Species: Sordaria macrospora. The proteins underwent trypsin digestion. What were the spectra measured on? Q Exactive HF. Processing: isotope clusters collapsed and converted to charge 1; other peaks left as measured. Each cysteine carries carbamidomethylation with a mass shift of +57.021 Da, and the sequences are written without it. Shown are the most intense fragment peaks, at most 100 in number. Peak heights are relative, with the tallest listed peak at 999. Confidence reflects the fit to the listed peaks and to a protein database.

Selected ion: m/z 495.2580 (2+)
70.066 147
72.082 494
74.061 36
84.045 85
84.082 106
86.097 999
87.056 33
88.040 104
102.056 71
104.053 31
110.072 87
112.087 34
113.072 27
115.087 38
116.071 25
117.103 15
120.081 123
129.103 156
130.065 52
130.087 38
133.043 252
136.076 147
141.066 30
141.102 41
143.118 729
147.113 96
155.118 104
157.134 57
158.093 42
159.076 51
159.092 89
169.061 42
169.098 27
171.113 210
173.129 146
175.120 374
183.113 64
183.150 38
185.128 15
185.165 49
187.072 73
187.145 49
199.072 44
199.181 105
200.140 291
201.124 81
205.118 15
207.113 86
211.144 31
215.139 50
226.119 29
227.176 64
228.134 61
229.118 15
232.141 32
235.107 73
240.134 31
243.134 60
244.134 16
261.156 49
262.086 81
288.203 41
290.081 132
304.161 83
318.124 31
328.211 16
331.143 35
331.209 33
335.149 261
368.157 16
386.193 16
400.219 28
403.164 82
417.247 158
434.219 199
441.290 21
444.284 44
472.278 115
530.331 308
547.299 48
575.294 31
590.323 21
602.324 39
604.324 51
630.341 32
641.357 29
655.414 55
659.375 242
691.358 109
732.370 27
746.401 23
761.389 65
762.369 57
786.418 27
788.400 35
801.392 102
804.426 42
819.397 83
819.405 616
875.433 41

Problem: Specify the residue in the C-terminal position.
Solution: Arginine, symbol R.

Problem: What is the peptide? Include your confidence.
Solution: AVCELLER 0.99

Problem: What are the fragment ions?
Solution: 72.082: imm V | 84.045: imm E-H2O | 86.097: imm L/I | 102.056: imm E | 112.087: imm R-NH3 | 133.043: imm C(cam) | 143.118: a2 | 158.093: y1-NH3 | 171.113: b2 | 175.120: y1 | 199.181: internal LL-CO | 215.139: internal EL-CO | 227.176: internal LL | 243.134: internal EL | 262.086: internal CE-CO | 290.081: internal CE | 304.161: y2 | 331.143: b3 | 400.219: y3-NH3 | 403.164: internal CEL | 417.247: y3 | 530.331: y4 | 659.375: y5 | 801.392: y6-H2O | 819.405: y6

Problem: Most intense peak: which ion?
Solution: m/z 86.097 = imm L/I; the immonium ion of leucine or isoleucine.

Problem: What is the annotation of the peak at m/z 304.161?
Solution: Peak m/z 304.161 -> y2: the last 2 residues (ER), charge 1+.